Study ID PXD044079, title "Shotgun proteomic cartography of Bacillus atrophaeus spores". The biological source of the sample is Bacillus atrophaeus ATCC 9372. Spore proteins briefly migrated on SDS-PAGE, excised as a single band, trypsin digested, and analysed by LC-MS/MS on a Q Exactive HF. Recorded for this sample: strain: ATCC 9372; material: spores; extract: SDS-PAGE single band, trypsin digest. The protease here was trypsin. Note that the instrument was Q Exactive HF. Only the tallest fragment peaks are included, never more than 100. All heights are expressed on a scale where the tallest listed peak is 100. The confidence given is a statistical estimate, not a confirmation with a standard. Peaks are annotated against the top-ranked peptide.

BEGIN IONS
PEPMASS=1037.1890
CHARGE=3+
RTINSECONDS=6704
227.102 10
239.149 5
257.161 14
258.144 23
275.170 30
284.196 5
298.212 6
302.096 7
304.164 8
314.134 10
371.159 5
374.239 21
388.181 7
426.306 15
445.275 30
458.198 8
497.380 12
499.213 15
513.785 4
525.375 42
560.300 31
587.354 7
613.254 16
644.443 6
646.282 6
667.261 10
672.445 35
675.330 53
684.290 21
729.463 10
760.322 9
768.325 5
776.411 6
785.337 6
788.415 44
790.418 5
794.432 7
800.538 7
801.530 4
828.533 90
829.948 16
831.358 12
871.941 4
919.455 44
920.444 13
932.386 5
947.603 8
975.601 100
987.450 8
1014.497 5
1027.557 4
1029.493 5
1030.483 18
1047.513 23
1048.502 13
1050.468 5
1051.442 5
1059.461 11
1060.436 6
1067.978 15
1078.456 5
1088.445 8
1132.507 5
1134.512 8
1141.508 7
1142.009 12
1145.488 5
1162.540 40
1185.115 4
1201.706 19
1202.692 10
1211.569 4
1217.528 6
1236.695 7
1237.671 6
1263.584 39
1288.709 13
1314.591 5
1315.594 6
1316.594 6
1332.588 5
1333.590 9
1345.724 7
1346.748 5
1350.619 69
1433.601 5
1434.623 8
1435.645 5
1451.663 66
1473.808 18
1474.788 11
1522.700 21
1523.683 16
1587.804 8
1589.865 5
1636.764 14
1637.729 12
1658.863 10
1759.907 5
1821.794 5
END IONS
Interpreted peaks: 275.170 is y2 | 374.239 is y3 | 445.275 is y4 | 560.300 is y5 | 675.330 is y6 | 788.415 is y7 | 919.455 is y8 | 1047.513 is y9 | 1162.540 is y10 | 1263.584 is y11 | 1350.619 is y12 | 1451.663 is y13 | 1522.700 is y14 | 1067.978 is y20++ | 1141.508 is y21++ | 426.306 is b4 | 525.375 is b5 | 672.445 is b6 | 729.463 is b7 | 828.533 is b8 | 975.601 is b9 | 1201.706 is b11 | 1473.808 is b14 | 794.432 is b15++ | 829.948 is b16++ | 257.161 is y2-H2O | 258.144 is y2-NH3 | 1029.493 is y9-H2O | 1030.483 is y9-NH3 | 1333.590 is y12-NH3 | 1059.461 is y20-NH3++ | 1132.507 is y21-H2O++ | 497.380 is a5 | 800.538 is a8 | 947.603 is a9 | 227.102 is internal-PE | 284.196 is internal-ALV | 298.212 is internal-LAL | 302.096 is internal-DDA | 304.164 is internal-VFG | 314.134 is internal-PES | 499.213 is internal-PESGQ | 613.254 is internal-PESGQN | 1142.009 is y21++ 13C
Best hit: KLALVFGVFPESGQNATSTDQMLDDAVQK
Posterior probability: 99%
PTMs: none; Theoretical neutral mass: 3108.5438 Da; Backbone bonds with an ion: 21 of 28; Protein match: Pyruvate kinase (BATR1942_12375, A0ABM5M011); Residues whose order the peaks leave open: K1-L4, P10-E11, S12-Q14, Q28-K29